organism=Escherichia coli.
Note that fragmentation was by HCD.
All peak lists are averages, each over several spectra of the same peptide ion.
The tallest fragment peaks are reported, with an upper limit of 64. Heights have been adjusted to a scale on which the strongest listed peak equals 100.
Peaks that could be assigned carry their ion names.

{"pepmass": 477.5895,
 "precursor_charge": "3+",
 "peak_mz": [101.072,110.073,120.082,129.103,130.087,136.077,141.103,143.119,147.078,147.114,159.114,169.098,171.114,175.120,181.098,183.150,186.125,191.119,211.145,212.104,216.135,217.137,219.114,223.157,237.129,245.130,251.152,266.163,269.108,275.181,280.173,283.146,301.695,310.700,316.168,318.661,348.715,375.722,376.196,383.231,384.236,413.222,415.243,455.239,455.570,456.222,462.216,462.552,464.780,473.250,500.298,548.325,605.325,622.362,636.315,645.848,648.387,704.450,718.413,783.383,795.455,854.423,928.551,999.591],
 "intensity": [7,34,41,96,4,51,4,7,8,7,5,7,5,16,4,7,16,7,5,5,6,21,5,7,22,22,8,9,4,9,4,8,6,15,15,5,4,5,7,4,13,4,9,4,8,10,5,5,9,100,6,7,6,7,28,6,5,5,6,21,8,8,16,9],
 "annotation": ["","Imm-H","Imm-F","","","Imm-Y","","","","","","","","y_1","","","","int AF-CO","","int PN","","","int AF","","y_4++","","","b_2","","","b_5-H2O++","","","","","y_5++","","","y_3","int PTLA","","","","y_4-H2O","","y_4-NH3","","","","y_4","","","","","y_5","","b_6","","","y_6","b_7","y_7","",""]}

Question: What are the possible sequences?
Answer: HKPTLAFYPNSR 0.99

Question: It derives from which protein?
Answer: Putative lipopolysaccharide heptosyltransferase 4 (waaU, P27242), residues 298 to 309.